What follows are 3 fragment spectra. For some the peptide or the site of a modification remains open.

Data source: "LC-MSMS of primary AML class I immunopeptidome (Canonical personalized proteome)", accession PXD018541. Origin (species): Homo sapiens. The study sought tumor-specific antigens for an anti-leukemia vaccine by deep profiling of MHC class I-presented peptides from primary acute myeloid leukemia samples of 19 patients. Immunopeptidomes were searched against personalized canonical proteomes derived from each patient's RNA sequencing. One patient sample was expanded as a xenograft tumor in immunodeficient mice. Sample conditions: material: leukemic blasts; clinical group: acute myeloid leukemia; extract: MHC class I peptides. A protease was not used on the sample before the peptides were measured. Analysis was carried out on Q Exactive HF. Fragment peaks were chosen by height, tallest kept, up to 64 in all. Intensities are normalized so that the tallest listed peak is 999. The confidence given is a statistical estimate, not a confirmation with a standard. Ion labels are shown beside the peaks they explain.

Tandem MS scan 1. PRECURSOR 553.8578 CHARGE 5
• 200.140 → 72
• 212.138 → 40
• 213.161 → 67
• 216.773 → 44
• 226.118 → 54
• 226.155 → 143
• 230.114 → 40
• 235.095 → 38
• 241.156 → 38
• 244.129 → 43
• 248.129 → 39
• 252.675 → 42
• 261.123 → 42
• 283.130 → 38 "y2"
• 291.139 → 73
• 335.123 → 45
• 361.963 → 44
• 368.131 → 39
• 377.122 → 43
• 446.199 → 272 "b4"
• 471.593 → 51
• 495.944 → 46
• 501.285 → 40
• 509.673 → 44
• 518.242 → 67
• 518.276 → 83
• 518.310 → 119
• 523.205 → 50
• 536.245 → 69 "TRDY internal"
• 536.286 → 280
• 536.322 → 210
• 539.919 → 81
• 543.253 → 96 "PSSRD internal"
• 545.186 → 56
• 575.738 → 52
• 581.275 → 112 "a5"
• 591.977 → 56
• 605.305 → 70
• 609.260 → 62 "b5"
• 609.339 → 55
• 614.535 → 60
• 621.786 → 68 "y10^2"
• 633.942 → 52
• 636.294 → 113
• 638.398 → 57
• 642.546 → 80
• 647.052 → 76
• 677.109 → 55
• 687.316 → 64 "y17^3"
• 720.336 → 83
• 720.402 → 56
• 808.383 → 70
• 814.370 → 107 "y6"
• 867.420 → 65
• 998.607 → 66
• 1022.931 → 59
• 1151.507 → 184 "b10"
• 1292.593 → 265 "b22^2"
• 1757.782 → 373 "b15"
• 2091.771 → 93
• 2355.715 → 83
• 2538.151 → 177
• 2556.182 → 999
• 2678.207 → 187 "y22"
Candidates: {"SSRDYPSSRDTRDYAPPPRDYTY": "probable"}
Backbone bonds with an ion: 10 of 22; Order not shown by the fragments: S2-D4, S7-D10, T11-D13, Y14-A15, P18-Y21

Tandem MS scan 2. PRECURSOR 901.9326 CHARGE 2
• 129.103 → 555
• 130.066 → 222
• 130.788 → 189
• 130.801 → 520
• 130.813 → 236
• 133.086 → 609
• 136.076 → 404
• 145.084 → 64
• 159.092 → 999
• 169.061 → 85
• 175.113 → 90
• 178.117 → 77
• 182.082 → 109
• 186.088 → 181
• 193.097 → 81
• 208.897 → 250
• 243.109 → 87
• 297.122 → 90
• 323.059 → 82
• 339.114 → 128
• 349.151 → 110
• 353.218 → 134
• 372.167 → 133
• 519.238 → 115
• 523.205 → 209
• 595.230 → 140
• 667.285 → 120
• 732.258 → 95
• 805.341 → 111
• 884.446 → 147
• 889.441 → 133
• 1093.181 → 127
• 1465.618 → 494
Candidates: unidentified

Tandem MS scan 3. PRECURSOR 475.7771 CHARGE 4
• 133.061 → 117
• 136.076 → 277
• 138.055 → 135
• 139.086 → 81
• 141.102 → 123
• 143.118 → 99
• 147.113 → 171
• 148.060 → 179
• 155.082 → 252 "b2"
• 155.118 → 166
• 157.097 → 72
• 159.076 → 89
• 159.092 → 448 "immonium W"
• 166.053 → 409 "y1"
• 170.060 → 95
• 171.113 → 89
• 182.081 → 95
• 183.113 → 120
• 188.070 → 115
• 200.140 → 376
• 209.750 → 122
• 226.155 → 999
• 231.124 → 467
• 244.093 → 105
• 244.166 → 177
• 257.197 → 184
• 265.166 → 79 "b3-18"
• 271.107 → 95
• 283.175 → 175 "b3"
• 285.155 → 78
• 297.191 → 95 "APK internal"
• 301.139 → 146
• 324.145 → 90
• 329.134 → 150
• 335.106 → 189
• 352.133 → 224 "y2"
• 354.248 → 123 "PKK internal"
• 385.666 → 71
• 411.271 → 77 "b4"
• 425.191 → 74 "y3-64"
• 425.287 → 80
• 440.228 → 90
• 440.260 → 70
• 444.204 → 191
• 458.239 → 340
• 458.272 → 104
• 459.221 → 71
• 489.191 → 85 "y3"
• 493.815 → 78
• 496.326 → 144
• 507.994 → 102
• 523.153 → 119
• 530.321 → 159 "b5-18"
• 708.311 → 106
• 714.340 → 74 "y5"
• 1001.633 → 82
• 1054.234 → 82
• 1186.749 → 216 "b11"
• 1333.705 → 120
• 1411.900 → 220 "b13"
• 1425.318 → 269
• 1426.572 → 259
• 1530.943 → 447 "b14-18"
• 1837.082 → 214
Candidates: {"GPKKHLKRVAAPKHWM[Oxidation]": "probable"}
Backbone bonds with an ion: 7 of 15; Order not shown by the fragments: G1-P2, H5-A11, P12-K13